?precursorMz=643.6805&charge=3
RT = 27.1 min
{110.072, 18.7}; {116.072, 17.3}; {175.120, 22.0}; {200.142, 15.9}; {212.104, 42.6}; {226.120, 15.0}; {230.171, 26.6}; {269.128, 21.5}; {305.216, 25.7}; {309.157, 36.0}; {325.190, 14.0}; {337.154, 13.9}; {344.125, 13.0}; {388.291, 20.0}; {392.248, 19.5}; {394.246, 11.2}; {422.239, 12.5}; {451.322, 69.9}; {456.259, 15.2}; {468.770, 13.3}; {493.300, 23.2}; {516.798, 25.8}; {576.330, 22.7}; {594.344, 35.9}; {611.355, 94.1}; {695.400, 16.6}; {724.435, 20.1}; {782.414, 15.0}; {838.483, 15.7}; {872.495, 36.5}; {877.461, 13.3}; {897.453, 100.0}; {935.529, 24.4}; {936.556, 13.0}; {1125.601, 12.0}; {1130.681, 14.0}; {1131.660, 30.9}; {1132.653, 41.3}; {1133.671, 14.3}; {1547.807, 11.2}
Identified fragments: 451.322: y1 +K(tmtpro) | 611.355: y2 +C(cam) | 724.435: y3 +I | 838.483: y4 +N | 935.529: y5 +P | 516.798: y6++ +P | 392.248: b1 +(tmtpro)-S | 493.300: b2 +T | 594.344: b3 +T | 695.400: b4 +T | 782.414: b5 +S | 897.453: b6 +D | 576.330: b3-H2O | 212.104: internal-PN | 309.157: internal-PPN | 325.190: internal-PNI | 422.239: internal-PPNI | 305.216: intact tag
Peptide call: (tmtpro)-STTTSDPPNIC(cam)K(tmtpro)
Match probability: 99%
Other candidates: none
Matched intensity: 60%
From protein: Protein PRRC2C (Prrc2c, Q3TLH4)
Position in protein: 2282-2293
Order taken from the database: none

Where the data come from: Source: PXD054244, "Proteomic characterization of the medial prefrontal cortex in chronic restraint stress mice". The specimen is from Mus musculus. The sample: material: medial prefrontal cortex. Protease: trypsin. The measurements were made on Orbitrap Fusion Lumos.